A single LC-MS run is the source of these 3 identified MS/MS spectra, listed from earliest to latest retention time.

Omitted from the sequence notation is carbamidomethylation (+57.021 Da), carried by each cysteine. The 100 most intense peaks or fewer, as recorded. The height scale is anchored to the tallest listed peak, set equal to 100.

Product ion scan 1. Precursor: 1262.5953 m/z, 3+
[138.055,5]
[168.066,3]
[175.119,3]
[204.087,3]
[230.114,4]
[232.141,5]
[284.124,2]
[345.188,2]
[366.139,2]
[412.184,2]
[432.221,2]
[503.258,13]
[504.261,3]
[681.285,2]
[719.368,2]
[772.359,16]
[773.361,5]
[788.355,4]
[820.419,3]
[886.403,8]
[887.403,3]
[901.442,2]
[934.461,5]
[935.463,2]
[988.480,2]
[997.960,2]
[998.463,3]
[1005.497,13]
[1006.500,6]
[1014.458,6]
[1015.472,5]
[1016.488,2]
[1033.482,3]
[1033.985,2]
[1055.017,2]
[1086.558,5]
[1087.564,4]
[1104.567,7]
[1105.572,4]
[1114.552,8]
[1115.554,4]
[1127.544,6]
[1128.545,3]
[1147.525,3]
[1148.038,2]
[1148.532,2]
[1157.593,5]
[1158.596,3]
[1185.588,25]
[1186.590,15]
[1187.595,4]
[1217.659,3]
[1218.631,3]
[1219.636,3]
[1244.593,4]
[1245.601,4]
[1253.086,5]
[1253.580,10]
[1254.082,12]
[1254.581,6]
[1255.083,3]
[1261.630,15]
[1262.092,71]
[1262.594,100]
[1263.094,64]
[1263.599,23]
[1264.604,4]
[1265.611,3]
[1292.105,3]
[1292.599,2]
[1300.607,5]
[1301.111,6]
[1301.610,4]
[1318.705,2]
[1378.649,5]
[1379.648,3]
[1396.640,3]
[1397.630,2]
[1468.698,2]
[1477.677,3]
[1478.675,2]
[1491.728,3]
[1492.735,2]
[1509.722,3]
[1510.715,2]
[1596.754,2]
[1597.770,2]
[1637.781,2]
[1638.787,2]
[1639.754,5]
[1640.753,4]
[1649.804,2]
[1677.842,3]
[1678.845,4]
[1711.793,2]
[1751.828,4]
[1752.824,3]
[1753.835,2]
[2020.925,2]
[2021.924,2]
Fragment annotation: 284.124 int PGE; 345.188 b3; 412.184 int PGEQ; 503.258 y10²⁺; 719.368 y7; 788.355 b8; 820.419 y8; 901.442 b9; 934.461 y9; 935.463 y9 iso1; 988.480 y10-NH3; 997.960 b20²⁺; 998.463 b10-NH3; 1005.497 y10; 1006.500 y10 iso1; 1086.558 y11-H2O; 1087.564 y11-H2O iso1; 1104.567 y11; 1105.572 y11 iso1; 1114.552 b11; 1115.554 b11 iso1; 1157.593 a12; 1158.596 a12 iso1; 1185.588 b12; 1186.590 b12 iso1; 1187.595 b12 iso2; 1217.659 y12; 1262.594 precursor³⁺; 1292.105 y25-H2O²⁺; 1292.599 y25-H2O²⁺ iso1; 1318.705 y13; 1468.698 b15; 1596.754 b16; 1597.770 b16 iso1
Likeliest peptide: STRPGSSDINVAPGEQGPDQ[+0.9840]EETNTLVANTSNSNGLK
Conf.: fairly confident
Competing matches: STRPGSSDINVAPGEQ[+0.9840]GPDQEETNTLVANTSNSNGLK (doubtful)
The fragments leave the site open.
Share of listed intensity explained: 39% | Bond coverage: 15 of 36 | Order not fixed by the main ion series: S1-R3, P4-D8, N10-V11, P13-E15, G17-Q20, E21-N24, S31-K37

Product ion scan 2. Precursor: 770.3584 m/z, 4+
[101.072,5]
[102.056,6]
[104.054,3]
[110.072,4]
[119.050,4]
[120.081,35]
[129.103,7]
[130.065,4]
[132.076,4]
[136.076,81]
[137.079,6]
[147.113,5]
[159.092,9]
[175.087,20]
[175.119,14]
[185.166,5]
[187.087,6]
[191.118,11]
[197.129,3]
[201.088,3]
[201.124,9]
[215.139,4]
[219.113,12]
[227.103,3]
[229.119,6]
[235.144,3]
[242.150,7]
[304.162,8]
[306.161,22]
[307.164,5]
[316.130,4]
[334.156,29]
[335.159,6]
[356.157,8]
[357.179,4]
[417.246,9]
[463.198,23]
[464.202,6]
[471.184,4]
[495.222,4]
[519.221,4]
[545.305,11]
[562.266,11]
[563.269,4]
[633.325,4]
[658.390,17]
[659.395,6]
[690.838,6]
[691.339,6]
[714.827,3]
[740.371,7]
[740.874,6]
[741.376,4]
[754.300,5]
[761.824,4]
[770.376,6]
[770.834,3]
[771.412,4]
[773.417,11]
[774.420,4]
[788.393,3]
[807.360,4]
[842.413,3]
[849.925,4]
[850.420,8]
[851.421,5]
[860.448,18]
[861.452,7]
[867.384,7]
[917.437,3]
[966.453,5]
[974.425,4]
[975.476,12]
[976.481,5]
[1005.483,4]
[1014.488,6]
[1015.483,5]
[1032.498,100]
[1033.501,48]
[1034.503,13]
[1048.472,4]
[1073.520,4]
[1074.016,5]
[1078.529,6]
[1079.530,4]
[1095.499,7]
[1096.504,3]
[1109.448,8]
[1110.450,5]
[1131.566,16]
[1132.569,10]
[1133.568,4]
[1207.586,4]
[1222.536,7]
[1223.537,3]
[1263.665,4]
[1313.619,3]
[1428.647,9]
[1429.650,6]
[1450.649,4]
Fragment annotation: 101.072 Imm-Q; 102.056 Imm-E; 110.072 Imm-H; 120.081 Imm-F; 136.076 Imm-Y; 137.079 Imm-Y iso1; 159.092 Imm-W; 175.119 y1; 201.124 int IS; 229.119 int EV; 242.150 int LQ; 304.162 y2; 306.161 a2; 307.164 a2 iso1; 316.130 int WE; 334.156 b2; 335.159 b2 iso1; 356.157 int PSGN; 357.179 int DLQ; 417.246 y3; 463.198 b3; 464.202 b3 iso1; 519.221 int PSGNY; 545.305 y4; 562.266 b4; 563.269 b4 iso1; 658.390 y5; 659.395 y5 iso1; 714.827 b12²⁺; 773.417 y6; 774.420 y6 iso1; 860.448 y7; 861.452 y7 iso1; 975.476 y8; 976.481 y8 iso1; 1014.488 y9-H2O; 1015.483 y9-H2O iso1; 1032.498 y9; 1033.501 y9 iso1; 1034.503 y9 iso2; 1131.566 y10; 1132.569 y10 iso1; 1133.568 y10 iso2; 1313.619 b11; 1428.647 b12; 1429.650 b12 iso1
Likeliest peptide: FWEVISDEHGIDPSGNYVGDSDLQLER via the M+1 peak
Conf.: fairly confident
Share of listed intensity explained: 70% | Bond coverage: 15 of 26 | Order not fixed by the main ion series: F1-W2, I5-I11, P13-Y17

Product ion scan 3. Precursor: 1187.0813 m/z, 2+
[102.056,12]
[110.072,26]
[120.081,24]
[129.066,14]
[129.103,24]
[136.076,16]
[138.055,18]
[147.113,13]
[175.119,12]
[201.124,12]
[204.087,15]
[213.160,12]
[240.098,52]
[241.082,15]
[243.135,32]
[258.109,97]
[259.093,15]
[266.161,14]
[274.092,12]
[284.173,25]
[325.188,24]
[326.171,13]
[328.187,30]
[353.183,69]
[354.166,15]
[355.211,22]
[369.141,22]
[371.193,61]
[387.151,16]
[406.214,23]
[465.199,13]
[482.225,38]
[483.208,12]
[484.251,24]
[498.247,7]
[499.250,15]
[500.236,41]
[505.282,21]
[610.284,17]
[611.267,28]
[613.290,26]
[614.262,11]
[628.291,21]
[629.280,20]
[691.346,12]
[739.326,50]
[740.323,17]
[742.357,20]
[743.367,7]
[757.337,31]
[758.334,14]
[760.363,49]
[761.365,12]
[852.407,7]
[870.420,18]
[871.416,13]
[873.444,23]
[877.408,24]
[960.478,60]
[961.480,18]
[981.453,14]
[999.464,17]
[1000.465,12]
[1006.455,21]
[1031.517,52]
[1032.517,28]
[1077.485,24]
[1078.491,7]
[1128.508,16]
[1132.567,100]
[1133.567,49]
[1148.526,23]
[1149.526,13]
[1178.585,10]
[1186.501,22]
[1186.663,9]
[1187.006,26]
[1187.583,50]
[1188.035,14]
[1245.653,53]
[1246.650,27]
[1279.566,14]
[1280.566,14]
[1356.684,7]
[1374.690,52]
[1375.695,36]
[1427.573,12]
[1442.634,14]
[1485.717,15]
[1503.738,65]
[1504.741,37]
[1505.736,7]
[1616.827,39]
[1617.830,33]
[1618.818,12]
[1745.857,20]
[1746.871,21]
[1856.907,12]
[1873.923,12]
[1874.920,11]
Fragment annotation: 102.056 a1; 110.072 Imm-H; 120.081 Imm-F; 129.103 y1-H2O; 147.113 y1; 201.124 int SL; 240.098 b2-H2O; 241.082 b2-NH3; 243.135 int LE; 258.109 b2; 259.093 int EE; 266.161 y2-H2O; 284.173 y2; 353.183 b3-H2O; 354.166 b3-NH3; 355.211 y3; 369.141 int EQE-H2O; 371.193 b3; 387.151 int EQE; 482.225 b4-H2O; 483.208 b4-NH3; 484.251 y4; 499.250 int QLEQ; 500.236 b4; 610.284 b5-H2O; 611.267 b5-NH3; 613.290 y5; 628.291 b5; 739.326 b6-H2O; 740.323 b6-H2O iso1; 742.357 y6-H2O; 743.367 y6-H2O iso1; 757.337 b6; 758.334 b6 iso1; 760.363 y6; 761.365 y6 iso1; 852.407 b7-H2O; 870.420 b7; 871.416 b7 iso1; 873.444 y7; 960.478 y8; 961.480 y8 iso1; 981.453 b8-H2O; 999.464 b8; 1000.465 b8 iso1; 1031.517 y9; 1032.517 y9 iso1; 1128.508 b9; 1132.567 y10; 1133.567 y10 iso1; 1245.653 y11; 1246.650 y11 iso1; 1356.684 y12-H2O; 1374.690 y12; 1375.695 y12 iso1; 1485.717 y13-H2O; 1503.738 y13; 1504.741 y13 iso1; 1505.736 y13 iso2; 1616.827 y14; 1617.830 y14 iso1; 1745.857 y15; 1746.871 y15 iso1; 1856.907 y16-NH3; 1873.923 y16; 1874.920 y16 iso1
Likeliest peptide: EQLEQELEELTASLFEEAHK
Conf.: confident
Share of listed intensity explained: 76% | Bond coverage: 18 of 19 | Order not fixed by the main ion series: E1-Q2

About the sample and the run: The sample originates from Homo sapiens. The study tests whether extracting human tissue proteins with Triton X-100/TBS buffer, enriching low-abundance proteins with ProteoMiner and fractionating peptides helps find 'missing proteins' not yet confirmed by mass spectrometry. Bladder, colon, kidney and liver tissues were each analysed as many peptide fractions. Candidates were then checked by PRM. Conditions of this sample: material: kidney tissue; method: LC-MS/MS, Q Exactive HF. The digest was prepared with trypsin. The data were collected using HCD fragmentation.